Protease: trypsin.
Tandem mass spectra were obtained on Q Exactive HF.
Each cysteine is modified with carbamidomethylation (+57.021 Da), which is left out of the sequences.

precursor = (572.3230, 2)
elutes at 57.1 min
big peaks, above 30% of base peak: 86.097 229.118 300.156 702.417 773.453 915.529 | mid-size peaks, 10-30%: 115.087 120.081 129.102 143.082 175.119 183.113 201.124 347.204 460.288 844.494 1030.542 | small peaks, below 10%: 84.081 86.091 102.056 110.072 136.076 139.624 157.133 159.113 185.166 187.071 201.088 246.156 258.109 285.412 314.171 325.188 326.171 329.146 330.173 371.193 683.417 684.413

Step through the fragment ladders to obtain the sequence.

The precursor's neutral mass is 1142.631 Da, given m/z 572.3230 and charge 2+.

Stepping through the y ions from the C-terminus, beginning from water plus a proton (19.018):
y1 175.119: +156.101 = R
y2 246.156: +71.037 = A
y3 347.204: +101.048 = T
y4 460.288: +113.084 = L/I
y6 702.417: +242.129 = a gap that may be E + L/I, or K + N (this step gives no order)
y7 773.453: +71.036 = A
y8 844.494: +71.041 = A
y9 915.529: +71.035 = A
What remains between the final y ion and the whole peptide (MH+)? 228.11 = a gap that may be D + L/I, or E + V, or M + P (this step gives no order)

Start at 1.007 (a proton) and follow the b series from the N-terminus:
b2 229.118: +228.111 = a gap that may be D + L/I, or E + V, or M + P (this step gives no order)
b3 300.156: +71.038 = A
b4 371.193: +71.037 = A

Sequence with mass gaps: <gap 228.111>AAA<gap 242.129>LTAR. L is written for L/I.

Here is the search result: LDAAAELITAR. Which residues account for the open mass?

The gap of 228.111 is LD, calculated 228.111.
The gap of 242.129 is EL, calculated 242.127.
Its calculated mass is 1142.630 Da, and the precursor gives 1142.631.

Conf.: very high
Fragment matches:
* 175.119 = y1
* 246.156 = y2
* 347.204 = y3
* 460.288 = y4
* 702.417 = y6
* 773.453 = y7
* 844.494 = y8
* 915.529 = y9
* 229.118 = b2
* 300.156 = b3
* 371.193 = b4
* 201.124 = a2
* 115.087 = internal AA-CO
* 143.082 = internal AA
* 187.071 = internal DA
* 201.088 = internal AE
* 258.109 = internal DAA
* 314.171 = internal AEL
* 329.146 = internal DAAA
* 86.097 = Imm-L/I
* 102.056 = Imm-E